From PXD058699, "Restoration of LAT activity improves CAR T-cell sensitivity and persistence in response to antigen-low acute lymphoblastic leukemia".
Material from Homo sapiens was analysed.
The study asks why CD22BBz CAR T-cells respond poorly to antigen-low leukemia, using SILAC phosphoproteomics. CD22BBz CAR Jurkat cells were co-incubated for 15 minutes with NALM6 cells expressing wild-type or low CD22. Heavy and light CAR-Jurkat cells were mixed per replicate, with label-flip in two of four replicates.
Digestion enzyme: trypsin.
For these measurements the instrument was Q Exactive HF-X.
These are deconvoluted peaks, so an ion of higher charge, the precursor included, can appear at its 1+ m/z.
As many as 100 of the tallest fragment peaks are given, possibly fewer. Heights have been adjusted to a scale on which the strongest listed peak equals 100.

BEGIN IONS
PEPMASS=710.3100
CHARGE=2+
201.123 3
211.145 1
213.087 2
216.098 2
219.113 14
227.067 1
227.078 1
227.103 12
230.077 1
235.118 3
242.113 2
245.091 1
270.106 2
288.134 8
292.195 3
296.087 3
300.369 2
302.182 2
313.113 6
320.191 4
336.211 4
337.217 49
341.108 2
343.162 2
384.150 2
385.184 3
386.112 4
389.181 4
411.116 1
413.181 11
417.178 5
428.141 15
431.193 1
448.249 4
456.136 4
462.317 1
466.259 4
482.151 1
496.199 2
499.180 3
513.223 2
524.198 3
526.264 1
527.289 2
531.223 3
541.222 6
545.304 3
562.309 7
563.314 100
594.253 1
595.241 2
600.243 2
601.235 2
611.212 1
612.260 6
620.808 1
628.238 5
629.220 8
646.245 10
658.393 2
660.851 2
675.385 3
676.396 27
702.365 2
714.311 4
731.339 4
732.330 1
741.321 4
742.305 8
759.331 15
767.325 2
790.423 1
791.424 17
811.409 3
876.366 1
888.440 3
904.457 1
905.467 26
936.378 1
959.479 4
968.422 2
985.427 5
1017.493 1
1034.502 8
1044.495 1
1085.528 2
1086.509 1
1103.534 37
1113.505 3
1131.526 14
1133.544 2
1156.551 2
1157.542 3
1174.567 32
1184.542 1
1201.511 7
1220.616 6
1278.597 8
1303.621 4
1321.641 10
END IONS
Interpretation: FAS[Phospho]ENDLPEWK[Label:2H(4)]
Posterior probability: 0.99
Molecular formula: C61H83[2H]4N14O23P
Calculated monoisotopic mass: 1418.6057 Da
Matched intensity: 65%
Bond coverage: 8 of 10
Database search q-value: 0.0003
From protein: Ran-specific GTPase-activating protein (RANBP1, P43487)
Species: Homo sapiens
Observed mass: 1418.605 Da
Order not shown by the fragments: F1-A2, W10-K11
Matched peaks: 211.145 internal-LP, 219.113 b2, 227.103 internal-PE, 230.077 internal-ND, 288.134 b3-H3PO4, 320.191 y2-NH3, 337.217 y2, 343.162 internal-NDL, 386.112 b3, 413.181 internal-PEW, 417.178 b4-H3PO4, 448.249 y3-H2O, 466.259 y3, 526.264 internal-LPEW, 531.223 b5-H3PO4, 545.304 y4-H2O, 563.314 y4, 646.245 b6-H3PO4, 658.393 y5-H2O, 676.396 y5, 759.331 b7-H3PO4, 791.424 y6, 888.440 y7-NH3, 905.467 y7, 985.427 b9-H3PO4, 1017.493 y8-NH3, 1034.502 y8, 1103.534 y9-H3PO4, 1174.567 y10-H3PO4, 1201.511 y9